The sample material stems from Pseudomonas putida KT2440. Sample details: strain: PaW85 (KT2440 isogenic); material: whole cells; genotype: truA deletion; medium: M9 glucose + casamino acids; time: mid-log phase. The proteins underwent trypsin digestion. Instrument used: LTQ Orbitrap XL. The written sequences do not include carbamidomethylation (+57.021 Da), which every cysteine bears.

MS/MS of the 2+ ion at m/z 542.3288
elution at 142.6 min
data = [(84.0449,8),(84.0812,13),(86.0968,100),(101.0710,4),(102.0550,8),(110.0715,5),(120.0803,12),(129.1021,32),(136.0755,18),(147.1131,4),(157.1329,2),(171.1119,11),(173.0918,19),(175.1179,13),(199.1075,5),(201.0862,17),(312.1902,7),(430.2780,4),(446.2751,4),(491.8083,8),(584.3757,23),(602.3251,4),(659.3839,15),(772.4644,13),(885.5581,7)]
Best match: TPLLNVALSR
Conf.: very high, 99%
Monoisotopic mass: 1082.6448 Da | Precursor error: -1.6 ppm | Share of listed intensity explained: 51% | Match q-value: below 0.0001 | Protein: D-ribose pyranase (rbsD, Q88K33) | Position in protein: 4-13 | Protein's organism: Pseudomonas putida | Observed mass: 1082.643 Da
Identified fragments:
86.0968: immonium L/I
171.1119: a2
175.1179: y1
199.1075: b2
312.1902: b3
446.2751: y4
491.8083: y9++
659.3839: y6
772.4644: y7
885.5581: y8